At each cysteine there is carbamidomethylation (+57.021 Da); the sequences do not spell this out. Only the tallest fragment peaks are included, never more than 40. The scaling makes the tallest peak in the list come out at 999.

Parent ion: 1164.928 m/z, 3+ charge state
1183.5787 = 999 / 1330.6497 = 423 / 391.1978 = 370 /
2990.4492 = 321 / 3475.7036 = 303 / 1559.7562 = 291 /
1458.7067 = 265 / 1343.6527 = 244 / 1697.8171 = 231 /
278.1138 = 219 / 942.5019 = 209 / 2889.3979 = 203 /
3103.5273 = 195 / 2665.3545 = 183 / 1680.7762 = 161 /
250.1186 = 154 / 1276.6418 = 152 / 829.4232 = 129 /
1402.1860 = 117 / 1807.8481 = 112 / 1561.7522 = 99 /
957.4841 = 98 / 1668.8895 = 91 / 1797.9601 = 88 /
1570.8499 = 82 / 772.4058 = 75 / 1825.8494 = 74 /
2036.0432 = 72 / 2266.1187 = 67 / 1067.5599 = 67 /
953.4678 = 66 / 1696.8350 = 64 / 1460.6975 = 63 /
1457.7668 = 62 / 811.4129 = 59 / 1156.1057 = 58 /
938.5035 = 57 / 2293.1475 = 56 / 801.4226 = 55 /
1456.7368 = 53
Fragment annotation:
1183.5787 → y11
1330.6497 → y12
391.1978 → b3
1559.7562 → y14
1458.7067 → y13
1343.6527 → b12
278.1138 → b2
942.5019 → b8
2889.3979 → b26-17
250.1186 → a2
829.4232 → b7
1807.8481 → y16-17
957.4841 → y9
1668.8895 → b15
772.4058 → y7
953.4678 → y17-18(2+)
811.4129 → b7-18
2293.1475 → b20-17
801.4226 → a7
1456.7368 → b13
What it could be:
1. NYLLTSHISQADLLVQHTQFPENAANNQVAR [90%]
Chemical formula: C152H238N46O49
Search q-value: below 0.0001
Protein: PCI domain-containing protein (SMACR_03664, A0A8S9A1V5)
Measured neutral mass: 3491.762 Da

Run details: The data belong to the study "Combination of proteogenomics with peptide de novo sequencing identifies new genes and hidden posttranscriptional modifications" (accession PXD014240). Species: Sordaria macrospora. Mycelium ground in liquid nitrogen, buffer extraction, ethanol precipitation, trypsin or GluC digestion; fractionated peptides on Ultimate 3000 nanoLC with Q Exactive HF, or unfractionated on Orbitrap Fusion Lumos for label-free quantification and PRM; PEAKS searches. The protein sample was treated with trypsin for digestion.